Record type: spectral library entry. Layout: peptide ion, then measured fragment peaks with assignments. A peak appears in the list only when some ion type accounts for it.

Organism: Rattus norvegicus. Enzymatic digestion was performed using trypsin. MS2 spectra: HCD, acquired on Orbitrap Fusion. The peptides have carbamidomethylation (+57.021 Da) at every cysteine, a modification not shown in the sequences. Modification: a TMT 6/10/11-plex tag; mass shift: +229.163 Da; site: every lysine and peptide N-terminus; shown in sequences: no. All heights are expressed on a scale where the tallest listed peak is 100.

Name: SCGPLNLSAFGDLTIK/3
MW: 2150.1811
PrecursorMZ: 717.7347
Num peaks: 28
120.081 35 Imm-F
183.112 4 internal LS-H2O
201.123 6 internal LS
228.134 5 internal LN
230.170 58 cleaved tag
317.202 6 b1
320.124 17 internal FGD
325.187 6 internal PLN
376.276 85 y1
477.233 13 b2
489.360 48 y2
534.255 100 b3
590.408 42 y3
631.308 6 b4
703.492 17 y4
744.391 51 b5
818.519 8 y5
830.438 6 a6
857.530 5 y6-H2O
858.434 74 b6
875.540 17 y6
943.525 6 a7
971.518 16 b7
1022.607 7 y7
1040.540 8 b8-H2O
1058.550 15 b8
1111.574 5 b9-H2O
1129.585 7 b9
Match confidence: secure

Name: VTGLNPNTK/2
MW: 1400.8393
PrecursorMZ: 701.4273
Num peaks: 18
230.170 100 cleaved tag
301.244 17 a1
313.151 5 internal PNT
329.239 29 b1
376.276 24 y1
430.287 13 b2
477.323 12 y2
487.309 29 b3
572.397 17 a4
600.392 20 b4
671.391 5 y4-NH3
686.440 10 a5
688.420 45 y4
692.916 8 precursor-NH3(2+)
714.436 28 b5
802.464 9 y5
972.570 8 y7
1073.616 15 y8
Match confidence: secure

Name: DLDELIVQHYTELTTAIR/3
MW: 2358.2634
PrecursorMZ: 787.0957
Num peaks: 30
136.075 4 Imm-Y
158.092 4 y1-NH3
175.119 19 y1
230.170 25 cleaved tag
271.176 6 y2-NH3
273.135 9 internal HY-CO
301.130 9 internal HY
345.197 14 b1
359.240 3 y3
458.282 7 b2
460.287 3 y4
545.313 5 a3
561.335 6 y5
573.309 36 b3
674.357 20 a4
674.420 13 y6
702.352 86 b4
803.463 10 y7
815.436 100 b5
834.428 4 b12-H2O(2+)
900.525 7 a6
904.510 33 y8
928.520 52 b6
1027.589 21 b7
1049.563 5 y9-H2O
1067.574 41 y9
1155.647 11 b8
1204.632 17 y10
1315.668 5 y11-NH3
1332.690 8 y11
Match confidence: secure

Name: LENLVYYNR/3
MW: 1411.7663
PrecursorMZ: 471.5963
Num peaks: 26
136.076 21 Imm-Y
158.092 2 y1-NH3
175.119 9 y1
230.170 10 cleaved tag
272.135 10 y2-NH3
278.114 2 internal YN
289.162 6 y2
299.139 9 internal YY-CO
308.148 1 y4(2+)
315.260 4 a1
327.134 3 internal YY
343.255 11 b1
435.199 5 y3-NH3
444.303 3 a2
452.225 23 y3
465.589 4 precursor-H2O(3+)
558.345 11 a3
569.314 1 b3-NH3
586.340 100 b3
598.262 5 y4-NH3
615.288 87 y4
671.429 22 a4
699.424 48 b4
714.357 18 y5
781.466 1 b5-NH3
798.492 6 b5
Match confidence: secure